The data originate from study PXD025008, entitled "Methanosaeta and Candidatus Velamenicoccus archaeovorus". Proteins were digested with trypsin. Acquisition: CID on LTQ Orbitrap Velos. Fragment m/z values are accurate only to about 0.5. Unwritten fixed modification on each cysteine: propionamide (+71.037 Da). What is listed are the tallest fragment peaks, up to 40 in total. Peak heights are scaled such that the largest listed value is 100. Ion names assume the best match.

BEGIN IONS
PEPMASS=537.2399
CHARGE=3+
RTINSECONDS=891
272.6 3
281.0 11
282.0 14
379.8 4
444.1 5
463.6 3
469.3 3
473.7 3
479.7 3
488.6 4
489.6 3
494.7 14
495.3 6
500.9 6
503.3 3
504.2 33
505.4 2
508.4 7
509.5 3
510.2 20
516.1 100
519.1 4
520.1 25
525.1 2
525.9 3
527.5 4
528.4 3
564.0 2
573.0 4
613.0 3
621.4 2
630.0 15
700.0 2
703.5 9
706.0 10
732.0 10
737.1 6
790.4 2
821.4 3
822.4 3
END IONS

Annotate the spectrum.
379.8 (y6(2+)), 508.4 (y8(2+) +QE), 573.0 (y9(2+) +E), 630.0 (y10(2+) +N), 703.5 (y11(2+) +M(ox)), 732.0 (y12(2+) +G)

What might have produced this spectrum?
M(ox)GM(ox)NEQEVDNVRR [secure, 99%]